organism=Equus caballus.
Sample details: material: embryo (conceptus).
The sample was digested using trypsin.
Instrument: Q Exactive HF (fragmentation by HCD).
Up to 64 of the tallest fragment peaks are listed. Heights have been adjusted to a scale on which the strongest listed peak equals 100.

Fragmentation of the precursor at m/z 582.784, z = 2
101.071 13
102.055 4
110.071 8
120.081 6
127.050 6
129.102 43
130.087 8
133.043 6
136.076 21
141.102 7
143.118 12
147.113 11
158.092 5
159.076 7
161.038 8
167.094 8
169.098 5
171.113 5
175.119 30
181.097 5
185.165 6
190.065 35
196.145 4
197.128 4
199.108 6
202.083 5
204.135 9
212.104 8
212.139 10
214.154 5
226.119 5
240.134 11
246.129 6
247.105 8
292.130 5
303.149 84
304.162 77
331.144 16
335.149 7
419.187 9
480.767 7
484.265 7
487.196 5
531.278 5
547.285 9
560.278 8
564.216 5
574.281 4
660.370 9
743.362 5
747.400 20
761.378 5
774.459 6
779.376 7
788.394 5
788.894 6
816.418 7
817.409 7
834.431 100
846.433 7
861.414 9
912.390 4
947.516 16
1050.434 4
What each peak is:
102.055	imm(E)
133.043	imm(C(cam))
158.092	y1-NH3
175.119	y1
190.065	a1
303.149	a2
304.162	y2
331.144	b2
419.187	y3
487.196	b4-H2O
547.285	y4
660.370	y5
747.400	y6
816.418	y7-H2O
817.409	y7-NH3
834.431	y7
861.414	b7
947.516	y8
Assignment: (+57.02)-C(+57.02)LSSLKDER 0.75
Neutral mass: 1163.553 Da